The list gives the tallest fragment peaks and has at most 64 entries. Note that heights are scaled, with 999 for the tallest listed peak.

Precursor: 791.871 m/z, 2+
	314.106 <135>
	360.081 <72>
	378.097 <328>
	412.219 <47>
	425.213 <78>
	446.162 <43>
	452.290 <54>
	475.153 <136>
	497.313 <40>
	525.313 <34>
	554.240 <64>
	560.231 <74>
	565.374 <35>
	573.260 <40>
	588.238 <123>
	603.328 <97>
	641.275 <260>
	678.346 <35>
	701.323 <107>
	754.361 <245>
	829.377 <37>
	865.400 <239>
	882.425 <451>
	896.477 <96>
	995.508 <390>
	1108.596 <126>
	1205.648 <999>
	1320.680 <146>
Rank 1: M[Oxidation]DDPLIQLSEDYK
ID confidence: 0.99
Modifications: oxidation on M1 | Molecular formula: C68H107N15O26S | Theoretical neutral mass: 1581.7232 Da | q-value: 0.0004 | Protein: NAD(P)H-quinone oxidoreductase chain 4, chloroplastic (ndhD, P26288) | Taxon: Arabidopsis thaliana | Precursor neutral mass: 1581.727 Da
Peak annotations:
	314.106 <135> (?)
	360.081 <72> (?)
	378.097 <328> (b3)
	412.219 <47> (?)
	425.213 <78> (y3)
	446.162 <43> (?)
	452.290 <54> (internal PLIQ)
	475.153 <136> (b4)
	497.313 <40> (?)
	525.313 <34> (?)
	554.240 <64> (y4)
	560.231 <74> (?)
	565.374 <35> (internal PLIQL)
	573.260 <40> (?)
	588.238 <123> (b5)
	603.328 <97> (y10^2)
	641.275 <260> (y5)
	678.346 <35> (?)
	701.323 <107> (b6)
	754.361 <245> (y6)
	829.377 <37> (b7)
	865.400 <239> (y7-NH3)
	882.425 <451> (y7)
	896.477 <96> (?)
	995.508 <390> (y8)
	1108.596 <126> (y9)
	1205.648 <999> (y10)
	1320.680 <146> (y11)

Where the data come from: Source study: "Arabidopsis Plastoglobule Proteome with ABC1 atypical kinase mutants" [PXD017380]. Material from Arabidopsis thaliana was analysed. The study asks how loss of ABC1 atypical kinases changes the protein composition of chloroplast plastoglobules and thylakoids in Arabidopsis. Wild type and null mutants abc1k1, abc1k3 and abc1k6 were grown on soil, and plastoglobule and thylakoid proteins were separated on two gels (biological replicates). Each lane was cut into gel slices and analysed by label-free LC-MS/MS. Conditions of this sample: strain: Col-0; time: 2.5 weeks growth; medium: soil, 16 hour photoperiod. Protease for the digest: trypsin. Recorded on Q Exactive.